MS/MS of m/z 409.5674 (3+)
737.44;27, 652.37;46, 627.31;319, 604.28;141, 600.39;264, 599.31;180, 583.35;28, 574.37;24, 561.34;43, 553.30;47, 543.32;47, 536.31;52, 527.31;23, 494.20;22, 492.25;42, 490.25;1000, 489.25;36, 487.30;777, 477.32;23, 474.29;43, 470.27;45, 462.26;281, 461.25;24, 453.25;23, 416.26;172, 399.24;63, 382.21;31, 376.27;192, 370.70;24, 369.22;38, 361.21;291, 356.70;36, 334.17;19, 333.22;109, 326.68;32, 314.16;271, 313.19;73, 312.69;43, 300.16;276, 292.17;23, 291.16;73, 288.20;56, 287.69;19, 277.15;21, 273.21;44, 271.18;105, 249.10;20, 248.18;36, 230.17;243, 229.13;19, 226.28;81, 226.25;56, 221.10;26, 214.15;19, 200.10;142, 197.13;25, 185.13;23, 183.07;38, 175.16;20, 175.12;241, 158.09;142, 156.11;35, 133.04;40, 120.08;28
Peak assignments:
y1 175.12
y2 288.20
y3 416.26
y4 487.30
y6 737.44
y6 2+ 369.22
b1 361.21
b2 490.25
b3 627.31
b3 2+ 314.16
b4 2+ 370.70
y1-NH3 158.09
y2-NH3 271.18
y3-NH3 399.24
b6-H2O 2+ 461.25
a1 333.22
a2 462.26
a3 599.31
int(LA) 185.13
int(AQ) 200.10
int(LAQ) 313.19
intact tag 230.17
Proposed sequence: [+229.1629]-MEHLAQLR
Chance of being right: 99%
Competing matches: none in contention
Mods: a TMT 6/10/11-plex tag on the N-terminus | Error: -0.0 ppm | Cleavages seen: 7 of 7 | Order not shown by the fragments: none

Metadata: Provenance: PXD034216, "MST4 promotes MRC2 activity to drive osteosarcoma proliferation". Taxon: Homo sapiens. Sample conditions: strain: SaOS-2; material: osteosarcoma cells; tmt mix: MST4 overexpression and empty vector control, three replicates each. Protease: trypsin. Note that the data were acquired on Orbitrap Fusion with HCD fragmentation.